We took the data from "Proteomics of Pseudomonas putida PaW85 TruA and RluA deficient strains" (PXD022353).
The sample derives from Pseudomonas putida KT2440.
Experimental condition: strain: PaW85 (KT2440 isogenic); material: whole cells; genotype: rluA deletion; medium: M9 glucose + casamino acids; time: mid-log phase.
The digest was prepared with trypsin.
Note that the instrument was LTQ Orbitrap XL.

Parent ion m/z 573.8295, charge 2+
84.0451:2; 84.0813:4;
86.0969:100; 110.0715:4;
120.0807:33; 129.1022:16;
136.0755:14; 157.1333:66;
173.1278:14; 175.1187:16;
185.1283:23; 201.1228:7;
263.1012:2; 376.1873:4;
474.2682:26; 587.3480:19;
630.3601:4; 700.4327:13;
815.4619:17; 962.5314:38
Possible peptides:
#1 AIFDLLGIER 99%
Modified residues: none
Calculated mass: 1145.6445 Da
Share of listed intensity explained: 85%
Source protein: Response regulator receiver protein (PP_3484, Q88H77)
Neutral mass: 1145.644 Da
Residues the ladder does not order: A1-I2, G7-E9
Fragment ions: 84.0451 is Imm-E-H2O | 86.0969 is Imm-L/I | 120.0807 is Imm-F | 157.1333 is a2 | 175.1187 is y1 | 185.1283 is b2 | 263.1012 is FD internal | 376.1873 is IFD internal | 474.2682 is y4 | 587.3480 is y5 | 700.4327 is y6 | 815.4619 is y7 | 962.5314 is y8